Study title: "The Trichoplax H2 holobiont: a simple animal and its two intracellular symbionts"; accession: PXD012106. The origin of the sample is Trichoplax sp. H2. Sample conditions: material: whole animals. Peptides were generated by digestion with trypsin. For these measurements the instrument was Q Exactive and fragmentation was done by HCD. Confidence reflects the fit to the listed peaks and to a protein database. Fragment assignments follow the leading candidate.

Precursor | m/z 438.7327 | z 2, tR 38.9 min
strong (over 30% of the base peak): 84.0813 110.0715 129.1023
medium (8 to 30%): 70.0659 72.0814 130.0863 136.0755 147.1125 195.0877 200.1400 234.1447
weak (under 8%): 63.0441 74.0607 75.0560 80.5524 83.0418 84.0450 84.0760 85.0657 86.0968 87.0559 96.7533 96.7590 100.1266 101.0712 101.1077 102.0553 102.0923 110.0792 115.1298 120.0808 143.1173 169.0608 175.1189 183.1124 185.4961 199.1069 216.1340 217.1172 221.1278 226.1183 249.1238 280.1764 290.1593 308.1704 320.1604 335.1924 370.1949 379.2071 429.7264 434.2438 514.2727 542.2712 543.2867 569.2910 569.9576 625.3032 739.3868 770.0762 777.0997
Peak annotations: 74.06 = imm. T; 84.08 = imm. K-NH3; 86.10 = imm. L/I; 101.11 = imm. K; 110.07 = imm. H; 129.10 = y1-H2O; 130.09 = y1-NH3; 136.08 = imm. Y; 147.11 = y1; 195.09 = b2; 216.13 = y2-H2O; 217.12 = y2-NH3; 234.14 = y2; 280.18 = a3; 290.16 = b3-H2O; 308.17 = b3; 335.19 = y3; 379.21 = b4; 429.73 = precursor-H2O++; 514.27 = a5; 542.27 = b5; 569.29 = y5; 625.30 = b6-H2O
Top hit: HGIAYTSK
Confidence in the match: 99%
Runners-up: none in contention
Elemental formula: C39H61N11O12
Precursor mass error: +0.8 ppm
Explained intensity: 77%
Cleavages seen: 6 of 7
Order taken from the database: H1-G2